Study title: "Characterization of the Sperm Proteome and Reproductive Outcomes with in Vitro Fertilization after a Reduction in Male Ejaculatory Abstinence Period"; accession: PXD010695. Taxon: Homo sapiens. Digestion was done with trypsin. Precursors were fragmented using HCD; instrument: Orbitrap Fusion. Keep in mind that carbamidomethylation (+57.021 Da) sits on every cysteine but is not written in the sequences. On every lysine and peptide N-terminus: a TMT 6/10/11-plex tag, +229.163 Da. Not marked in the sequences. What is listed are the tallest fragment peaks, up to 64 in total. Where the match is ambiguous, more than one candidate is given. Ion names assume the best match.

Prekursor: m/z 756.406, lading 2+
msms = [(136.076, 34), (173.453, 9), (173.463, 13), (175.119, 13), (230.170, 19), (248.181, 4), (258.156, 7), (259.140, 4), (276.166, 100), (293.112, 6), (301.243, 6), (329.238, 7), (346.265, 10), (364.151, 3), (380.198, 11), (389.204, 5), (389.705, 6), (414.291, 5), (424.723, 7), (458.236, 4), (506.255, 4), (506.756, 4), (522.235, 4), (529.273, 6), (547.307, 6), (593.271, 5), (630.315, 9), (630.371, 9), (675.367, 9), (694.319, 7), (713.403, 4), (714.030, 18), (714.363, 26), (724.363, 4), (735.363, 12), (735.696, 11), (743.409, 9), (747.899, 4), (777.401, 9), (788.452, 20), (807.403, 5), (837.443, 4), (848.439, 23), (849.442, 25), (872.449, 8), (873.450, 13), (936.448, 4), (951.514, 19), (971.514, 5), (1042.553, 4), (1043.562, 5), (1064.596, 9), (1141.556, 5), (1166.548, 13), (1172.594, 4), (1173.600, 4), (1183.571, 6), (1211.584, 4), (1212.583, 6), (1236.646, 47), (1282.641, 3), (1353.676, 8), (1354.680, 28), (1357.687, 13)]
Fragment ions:
ion	m/z
y1 +R	175.12
y2 +T	276.17
y6	724.36
y7 +L	837.44
y9 +W[Dioxidation]Q	1183.57
b1 +V	329.24
b2 +W[Dioxidation]	547.31
b3 +Q	675.37
b4 +L	788.45
b5 +Y	951.51
b6 +I	1064.60
b8 +GD	1236.65
y2-H2O	258.16
y2-NH3	259.14
y9-NH3	1166.55
a1	301.24
prec-NH3²⁺	747.90
imm. Y	136.08
tag ion	230.17
Potential peptides:
1. VW[Dioxidation]QLYIGDTR [good]
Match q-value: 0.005
From protein: Glycine N-methyltransferase (GNMT, Q14749)
Residues: 30-39
Measured neutral mass: 1510.797 Da